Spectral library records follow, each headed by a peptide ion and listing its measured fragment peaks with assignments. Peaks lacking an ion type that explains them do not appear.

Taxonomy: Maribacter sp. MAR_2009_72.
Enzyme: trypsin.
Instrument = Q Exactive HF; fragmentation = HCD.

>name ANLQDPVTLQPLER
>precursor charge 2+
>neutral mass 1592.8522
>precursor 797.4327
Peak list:
169.061, 55 (b2-NH3)
175.119, 126 (y1)
186.087, 443 (b2)
216.098, 51 (int. QD-CO)
228.134, 50 (int. NL)
242.150, 112 (int. LQ)
244.092, 80 (int. QD)
271.177, 40 (a3)
299.172, 188 (b3)
356.193, 40 (int. NLQ)
357.176, 160 (int. LQD)
514.299, 307 (y4)
525.230, 44 (b5-NH3)
526.811, 39 (y9 2+)
542.261, 53 (b5)
642.359, 140 (y5)
755.439, 87 (y6)
856.488, 234 (y7)
955.559, 44 (y8)
1052.610, 999 (y9)
1167.638, 356 (y10)
1278.681, 44 (y11-NH3)
1295.706, 72 (y11)
Reliability: very high, 98%

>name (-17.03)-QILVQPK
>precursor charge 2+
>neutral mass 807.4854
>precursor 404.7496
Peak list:
70.066, 90 (immonium P)
72.081, 249 (immonium V)
84.045, 90 (a1)
84.081, 148 (immonium K-NH3)
86.097, 999 (immonium L/I)
101.071, 53 (immonium Q)
129.102, 159 (y1-H2O)
130.086, 70 (y1-NH3)
147.112, 102 (y1)
197.128, 199 (a2)
207.112, 68 (b2-H2O)
226.154, 48 (y2-H2O)
228.136, 31 (int. VQ)
244.165, 268 (y2)
338.206, 92 (b3)
354.213, 148 (y3-H2O)
355.195, 185 (y3-NH3)
372.223, 87 (y3)
471.289, 135 (y4)
584.377, 66 (y5)
Reliability: very high, 99%